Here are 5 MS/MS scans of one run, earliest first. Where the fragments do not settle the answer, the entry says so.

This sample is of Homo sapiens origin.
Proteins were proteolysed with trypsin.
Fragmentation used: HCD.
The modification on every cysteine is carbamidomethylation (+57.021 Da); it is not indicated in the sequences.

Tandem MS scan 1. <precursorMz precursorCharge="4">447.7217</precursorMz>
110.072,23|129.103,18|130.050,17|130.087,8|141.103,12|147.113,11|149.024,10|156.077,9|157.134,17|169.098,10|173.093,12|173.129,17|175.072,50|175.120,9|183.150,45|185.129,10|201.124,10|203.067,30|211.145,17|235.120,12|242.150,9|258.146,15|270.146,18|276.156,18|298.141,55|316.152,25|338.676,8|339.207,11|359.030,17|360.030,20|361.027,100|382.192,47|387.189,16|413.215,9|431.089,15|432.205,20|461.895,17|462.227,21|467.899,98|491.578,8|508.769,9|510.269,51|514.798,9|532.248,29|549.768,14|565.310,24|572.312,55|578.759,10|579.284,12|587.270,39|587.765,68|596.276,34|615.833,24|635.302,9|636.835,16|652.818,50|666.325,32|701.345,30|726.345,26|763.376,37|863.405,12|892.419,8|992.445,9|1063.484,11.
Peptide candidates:
1. DSLAPLQAEHSQ[Deamidated]PHEK - firm, 99%
Mods: deamidation on Q12
Cleavages seen: 13 of 15
Peak assignments: 467.899 = y12+++, 587.765 = y10-NH3++, 298.141 = b3-H2O, 510.269 = y4, 175.072 = a2, 652.818 = y11++, 183.150 = PL-CO internal, 587.270 = y10-H2O++, 596.276 = y10++, 701.345 = y12++, 203.067 = b2, 532.248 = y9++, 726.345 = y6, 316.152 = b3, 110.072 = imm(H), 432.205 = y7++, 129.103 = y1-H2O, 276.156 = y2, 173.129 = SL-CO internal, 157.134 = LA-CO internal, 211.145 = PL internal, 387.189 = b4, 258.146 = y2-H2O, 235.120 = PH internal, 863.405 = y7, 141.103 = AP-CO internal, 147.113 = y1, 1063.484 = y9, 339.207 = PLQ internal, 201.124 = SL internal, 169.098 = AP internal, 185.129 = LA internal, 242.150 = LQ internal, 413.215 = y3, 992.445 = y8, 491.578 = y13+++, 130.087 = y1-NH3

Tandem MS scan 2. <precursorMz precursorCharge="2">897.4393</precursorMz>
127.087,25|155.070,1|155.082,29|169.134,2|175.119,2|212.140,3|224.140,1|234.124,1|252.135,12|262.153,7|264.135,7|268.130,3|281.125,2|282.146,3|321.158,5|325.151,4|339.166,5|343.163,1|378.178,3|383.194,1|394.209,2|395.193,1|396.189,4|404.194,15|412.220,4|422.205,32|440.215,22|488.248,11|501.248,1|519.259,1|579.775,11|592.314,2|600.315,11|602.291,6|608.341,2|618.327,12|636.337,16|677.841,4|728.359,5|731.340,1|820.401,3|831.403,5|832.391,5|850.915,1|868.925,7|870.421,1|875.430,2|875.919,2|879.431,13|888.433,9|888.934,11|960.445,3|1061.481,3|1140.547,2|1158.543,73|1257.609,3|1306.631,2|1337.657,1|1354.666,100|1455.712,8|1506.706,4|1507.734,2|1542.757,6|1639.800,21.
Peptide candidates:
1. GPPSTPVPTQTQ[Deamidated]NPESR - fair, 80%
2. GPPSTPVPTQ[Deamidated]TQNPESR - speculative, 15%
Peak assignments, taking the likeliest candidate: 1354.666 = y12, 1158.543 = y10, 422.205 = b5-H2O, 155.082 = b2, 127.087 = a2, 440.215 = b5, 1639.800 = y15, 636.337 = b7, 618.327 = b7-H2O, 252.135 = b3, 888.934 = prec-NH3++, 579.775 = y10++, 488.248 = y4, 888.433 = prec-H2O++, 1455.712 = y13, 868.925 = y16++, 262.153 = y2, 264.135 = PPS-H2O internal, 1542.757 = y14, 602.291 = y5, 339.166 = b4, 728.359 = y13++, 321.158 = b4-H2O, 677.841 = y12++, 412.220 = a5, 282.146 = PPS internal, 820.401 = y15++, 1257.609 = y11, 1061.481 = y9, 960.445 = y8, 608.341 = a7, 175.119 = y1, 1306.631 = b13, 731.340 = y6, 519.259 = b6-H2O, 383.194 = PPST internal, 224.140 = a3, 234.124 = b3-H2O

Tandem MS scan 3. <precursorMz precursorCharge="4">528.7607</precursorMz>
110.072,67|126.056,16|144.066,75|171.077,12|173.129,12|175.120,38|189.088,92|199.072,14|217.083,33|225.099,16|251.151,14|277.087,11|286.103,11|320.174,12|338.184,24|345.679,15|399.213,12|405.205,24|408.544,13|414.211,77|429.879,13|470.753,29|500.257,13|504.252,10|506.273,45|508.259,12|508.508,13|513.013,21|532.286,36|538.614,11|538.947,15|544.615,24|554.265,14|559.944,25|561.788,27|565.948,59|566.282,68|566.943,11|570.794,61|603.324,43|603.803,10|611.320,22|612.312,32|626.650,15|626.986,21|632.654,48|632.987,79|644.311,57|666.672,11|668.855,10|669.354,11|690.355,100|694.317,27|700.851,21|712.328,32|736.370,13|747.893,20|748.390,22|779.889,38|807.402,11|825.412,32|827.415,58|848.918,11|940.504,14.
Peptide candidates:
1. DTSLHSALM[Oxidation]EAIHSAGGKDR - firm, 99%
Mods: oxidation on M9
Cleavages seen: 14 of 19
Peak assignments: 690.355 = y7, 189.088 = a2, 632.987 = y18+++ isotope, 414.211 = y8++, 566.282 = y16+++ isotope, 110.072 = imm(H), 570.794 = y11++, 565.948 = y16+++, 827.415 = y8, 644.311 = y12++, 632.654 = y18+++, 506.273 = y10++, 603.324 = y6, 779.889 = y15++, 175.120 = y1, 532.286 = y5, 217.083 = b2, 712.328 = b7, 612.312 = y12-CH4SO++, 825.412 = b8, 470.753 = y9++, 694.317 = b7-H2O, 561.788 = y11-H2O++, 338.184 = SLH internal, 405.205 = y8-H2O++, 748.390 = y15-CH4SO++ isotope, 700.851 = y13++, 747.893 = y15-CH4SO++, 225.099 = HS internal, 345.679 = y7++, 251.151 = LH internal, 940.504 = y9, 554.265 = b5, 199.072 = b2-H2O, 736.370 = y14++, 429.879 = y12+++, 320.174 = SLH-H2O internal, 286.103 = b3-H2O, 277.087 = M[Oxidation]E internal, 669.354 = y13-CH4SO++ isotope, 807.402 = b8-H2O, 668.855 = y13-CH4SO++

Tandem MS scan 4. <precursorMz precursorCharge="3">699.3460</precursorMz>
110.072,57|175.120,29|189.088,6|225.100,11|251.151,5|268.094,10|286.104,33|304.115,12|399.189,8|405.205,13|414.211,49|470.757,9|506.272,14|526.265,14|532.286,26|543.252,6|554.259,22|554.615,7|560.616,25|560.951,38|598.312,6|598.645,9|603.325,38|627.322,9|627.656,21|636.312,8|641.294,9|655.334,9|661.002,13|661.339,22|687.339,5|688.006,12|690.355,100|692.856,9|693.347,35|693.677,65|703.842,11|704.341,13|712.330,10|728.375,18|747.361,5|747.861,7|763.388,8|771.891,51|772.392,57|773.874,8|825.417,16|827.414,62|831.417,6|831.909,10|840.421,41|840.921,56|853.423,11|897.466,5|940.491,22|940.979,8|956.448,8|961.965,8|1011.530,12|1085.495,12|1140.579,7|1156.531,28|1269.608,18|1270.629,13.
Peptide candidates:
1. DTSLHSALMEAIHSAGGKDR - firm, 99%
Mods: none
Cleavages seen: 16 of 19
Peak assignments: 690.355 = y7, 693.677 = prec-NH3+++, 827.414 = y8, 110.072 = imm(H), 772.392 = y15++ isotope, 840.921 = y16++ isotope, 771.891 = y15++, 414.211 = y8++, 840.421 = y16++, 603.325 = y6, 693.347 = prec-H2O+++, 286.104 = b3-H2O, 175.120 = y1, 1156.531 = b11, 532.286 = y5, 554.259 = b5, 661.339 = y19+++ isotope, 940.491 = y9, 1269.608 = b12, 728.375 = y14++, 825.417 = b8, 506.272 = y10++, 526.265 = a5, 661.002 = y19+++, 405.205 = y8-H2O++, 704.341 = b13++ isotope, 1011.530 = y10, 304.115 = b3, 1085.495 = b10, 703.842 = b13++, 225.100 = HS internal, 712.330 = b7, 831.909 = y16-NH3++, 692.856 = y13++, 641.294 = b6, 627.322 = y18+++, 598.645 = y17+++ isotope, 470.757 = y9++, 636.312 = y12++, 773.874 = b15-H2O++, 956.448 = b9, 399.189 = b4-H2O, 747.861 = b14++ isotope, 1140.579 = y11, 543.252 = b10++, 831.417 = y16-H2O++, 598.312 = y17+++, 189.088 = a2, 747.361 = b14++, 251.151 = LH internal

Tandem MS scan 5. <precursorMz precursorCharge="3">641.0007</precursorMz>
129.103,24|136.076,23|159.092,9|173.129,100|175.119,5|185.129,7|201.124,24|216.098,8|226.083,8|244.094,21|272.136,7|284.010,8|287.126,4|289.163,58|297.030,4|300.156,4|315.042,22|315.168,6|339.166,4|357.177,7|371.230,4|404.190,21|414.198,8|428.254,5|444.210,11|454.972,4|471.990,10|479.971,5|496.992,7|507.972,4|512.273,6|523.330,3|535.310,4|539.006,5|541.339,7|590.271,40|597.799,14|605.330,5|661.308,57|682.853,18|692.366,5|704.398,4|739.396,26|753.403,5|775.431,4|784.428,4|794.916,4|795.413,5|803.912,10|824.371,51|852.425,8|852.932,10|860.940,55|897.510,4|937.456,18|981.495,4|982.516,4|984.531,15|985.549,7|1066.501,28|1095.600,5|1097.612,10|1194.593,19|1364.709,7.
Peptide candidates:
1. SLNELGIKELYAWDNR - firm, 99%
Mods: none
Cleavages seen: 13 of 15
Peak assignments: 173.129 = a2, 289.163 = y2, 661.308 = y5, 860.940 = y14++, 824.371 = y6, 590.271 = y4, 1066.501 = y8, 739.396 = y12++, 201.124 = b2, 136.076 = imm(Y), 404.190 = y3, 244.094 = NE internal, 1194.593 = y9, 682.853 = y11++, 937.456 = y7, 984.531 = b9, 597.799 = y9++, 444.210 = b4, 803.912 = y13++, 852.932 = y14-NH3++ isotope, 159.092 = imm(W), 414.198 = NELG internal, 216.098 = NE-CO internal, 226.083 = NE-H2O internal, 852.425 = y14-NH3++, 357.177 = LNE internal, 272.136 = y2-NH3, 1364.709 = y11, 315.168 = b3, 795.413 = y13-H2O++ isotope, 428.254 = b8++, 175.119 = y1, 287.126 = y4-NH3++, 371.230 = IKE internal, 339.166 = LNE-H2O internal, 300.156 = ELG internal, 794.916 = y13-H2O++